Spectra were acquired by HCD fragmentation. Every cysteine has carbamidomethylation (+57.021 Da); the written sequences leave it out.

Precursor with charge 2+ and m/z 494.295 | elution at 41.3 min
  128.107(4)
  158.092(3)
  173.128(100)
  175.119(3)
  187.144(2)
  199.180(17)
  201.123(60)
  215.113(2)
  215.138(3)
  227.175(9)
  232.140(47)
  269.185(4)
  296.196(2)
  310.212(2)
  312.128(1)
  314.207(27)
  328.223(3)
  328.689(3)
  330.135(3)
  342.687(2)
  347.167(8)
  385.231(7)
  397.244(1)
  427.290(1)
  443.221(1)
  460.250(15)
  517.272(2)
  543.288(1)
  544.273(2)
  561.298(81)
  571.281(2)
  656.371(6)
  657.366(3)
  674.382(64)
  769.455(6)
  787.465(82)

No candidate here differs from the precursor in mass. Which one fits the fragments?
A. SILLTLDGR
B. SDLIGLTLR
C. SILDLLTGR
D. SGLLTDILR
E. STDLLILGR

A fits best.

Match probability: 0.99
Fragment assignments:
175.119 y1
232.140 y2
347.167 y3
460.250 y4
561.298 y5
674.382 y6
787.465 y7
201.123 b2
314.207 b3
427.290 b4
158.092 y1-NH3
215.113 y2-NH3
443.221 y4-NH3
543.288 y5-H2O
544.273 y5-NH3
656.371 y6-H2O
328.689 y6-H2O++
769.455 y7-H2O
385.231 y7-H2O++
296.196 b3-H2O
173.128 a2
187.144 LT-CO internal
199.180 IL-CO internal
215.138 LT internal
227.175 IL internal
310.212 LLT-H2O internal
328.223 LLT internal